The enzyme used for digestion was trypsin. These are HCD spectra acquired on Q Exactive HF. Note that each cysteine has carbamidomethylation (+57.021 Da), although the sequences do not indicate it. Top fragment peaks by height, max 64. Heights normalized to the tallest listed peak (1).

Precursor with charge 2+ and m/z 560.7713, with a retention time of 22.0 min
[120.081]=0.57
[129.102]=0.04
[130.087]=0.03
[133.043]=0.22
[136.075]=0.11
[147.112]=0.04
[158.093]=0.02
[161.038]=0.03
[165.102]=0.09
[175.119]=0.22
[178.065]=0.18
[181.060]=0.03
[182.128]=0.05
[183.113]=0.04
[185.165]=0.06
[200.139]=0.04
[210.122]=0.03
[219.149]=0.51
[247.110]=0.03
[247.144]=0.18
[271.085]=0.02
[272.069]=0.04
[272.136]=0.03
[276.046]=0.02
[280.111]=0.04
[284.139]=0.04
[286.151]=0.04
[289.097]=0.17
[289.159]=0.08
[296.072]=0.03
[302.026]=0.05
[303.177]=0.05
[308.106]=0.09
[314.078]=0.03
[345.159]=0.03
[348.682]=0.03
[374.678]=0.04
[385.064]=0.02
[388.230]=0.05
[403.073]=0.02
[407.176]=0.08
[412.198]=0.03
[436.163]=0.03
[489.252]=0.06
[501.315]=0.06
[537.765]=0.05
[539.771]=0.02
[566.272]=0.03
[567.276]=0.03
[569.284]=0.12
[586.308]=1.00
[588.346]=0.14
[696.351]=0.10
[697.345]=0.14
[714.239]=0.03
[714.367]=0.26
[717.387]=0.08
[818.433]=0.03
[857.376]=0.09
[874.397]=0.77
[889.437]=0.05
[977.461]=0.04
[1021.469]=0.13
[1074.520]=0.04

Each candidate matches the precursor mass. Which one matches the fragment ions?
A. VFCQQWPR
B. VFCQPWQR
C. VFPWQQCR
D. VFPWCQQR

B = VFCQPWQR.

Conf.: 99%
Ions assigned:
m/z 586.308: y(4)
m/z 874.397: y(6)
m/z 120.081: Imm-F
m/z 219.149: a(2)
m/z 714.367: y(5)
m/z 175.119: y(1)
m/z 133.043: Imm-C(cam)
m/z 247.144: b(2)
m/z 289.097: internal CQ
m/z 697.345: y(5)-NH3
m/z 1021.469: y(7)
m/z 569.284: y(4)-NH3
m/z 857.376: y(6)-NH3
m/z 308.106: internal FC
m/z 407.176: b(3)
m/z 489.252: y(3)
m/z 303.177: y(2)
m/z 284.139: internal PW
m/z 286.151: y(2)-NH3
m/z 280.111: internal FC-CO
m/z 412.198: internal QPW
m/z 436.163: internal FCQ
m/z 158.093: y(1)-NH3